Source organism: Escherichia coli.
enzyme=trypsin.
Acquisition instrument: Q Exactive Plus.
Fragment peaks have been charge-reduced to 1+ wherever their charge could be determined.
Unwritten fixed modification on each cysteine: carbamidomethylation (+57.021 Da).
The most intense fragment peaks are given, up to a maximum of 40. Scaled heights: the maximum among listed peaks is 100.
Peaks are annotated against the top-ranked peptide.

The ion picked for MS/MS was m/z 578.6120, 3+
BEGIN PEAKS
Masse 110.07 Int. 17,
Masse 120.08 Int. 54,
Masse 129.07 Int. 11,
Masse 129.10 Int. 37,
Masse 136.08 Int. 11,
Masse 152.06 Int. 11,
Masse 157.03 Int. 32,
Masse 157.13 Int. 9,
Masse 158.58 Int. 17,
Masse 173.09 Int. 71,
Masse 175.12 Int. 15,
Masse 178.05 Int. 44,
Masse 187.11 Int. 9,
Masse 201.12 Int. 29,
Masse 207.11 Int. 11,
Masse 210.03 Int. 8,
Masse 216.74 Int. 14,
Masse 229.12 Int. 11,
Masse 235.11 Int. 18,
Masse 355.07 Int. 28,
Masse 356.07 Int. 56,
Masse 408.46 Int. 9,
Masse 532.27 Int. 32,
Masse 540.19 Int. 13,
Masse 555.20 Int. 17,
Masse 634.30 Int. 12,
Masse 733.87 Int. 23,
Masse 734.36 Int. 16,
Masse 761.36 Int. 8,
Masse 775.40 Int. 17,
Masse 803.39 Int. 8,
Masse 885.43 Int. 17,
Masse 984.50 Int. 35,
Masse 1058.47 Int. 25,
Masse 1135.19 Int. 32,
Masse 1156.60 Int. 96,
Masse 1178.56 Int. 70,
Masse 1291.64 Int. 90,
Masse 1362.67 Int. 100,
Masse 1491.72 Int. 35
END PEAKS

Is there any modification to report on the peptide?
No, nothing to report.

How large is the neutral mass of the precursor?
Result 1732.814 Da; calc: (m/z − 1.00728) × 3.

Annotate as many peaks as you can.
- 175.12: y1
- 532.27: y8^2
- 1178.56: y9
- 1291.64: y10
- 1362.67: y11
- 1491.72: y12
- 803.39: y13^2
- 129.07: b2
- 120.08: imm F

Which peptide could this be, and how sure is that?
#1 GANEAIDFNDELRNR: 99%